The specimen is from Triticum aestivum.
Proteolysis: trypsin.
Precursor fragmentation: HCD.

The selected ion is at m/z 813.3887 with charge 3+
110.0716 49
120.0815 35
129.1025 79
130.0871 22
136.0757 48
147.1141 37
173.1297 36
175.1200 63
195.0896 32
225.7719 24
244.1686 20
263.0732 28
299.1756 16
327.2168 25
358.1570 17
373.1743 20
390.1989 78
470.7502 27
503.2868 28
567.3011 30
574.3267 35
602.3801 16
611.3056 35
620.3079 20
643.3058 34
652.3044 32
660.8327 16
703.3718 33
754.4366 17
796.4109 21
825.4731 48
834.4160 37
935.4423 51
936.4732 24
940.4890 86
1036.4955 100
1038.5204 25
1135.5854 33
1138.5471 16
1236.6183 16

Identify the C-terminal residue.
Lysine (K).

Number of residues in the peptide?
Residue count: 23.

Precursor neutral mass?
M = (m/z − 1.00728) × 3 = 2437.144 Da.

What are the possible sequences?
IGRPATTGADM(ox)DTVTTMEAINEK
Match probability: 99%

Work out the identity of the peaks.
y1 at 147.1141; y3 at 390.1989; y4 at 503.2868; y5 at 574.3267; y6 at 703.3718; y7 at 834.4160; y8 at 935.4423; y9 at 1036.4955; y10 at 1135.5854; y11 at 1236.6183; b3 at 327.2168; b8 at 754.4366; b9 at 825.4731; b10 at 940.4890; b10^2 at 470.7502; b13^2 at 652.3044; y1-18 at 129.1025; y1-17 at 130.0871; y3-17 at 373.1743; b13-18^2 at 643.3058; DM(ox) internal at 263.0732; AIN internal at 299.1756

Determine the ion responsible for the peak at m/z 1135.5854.
mz=1135.5854; ion=y10; description=the last 10 residues (VTTMEAINEK), charge 1+

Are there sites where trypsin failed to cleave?
None.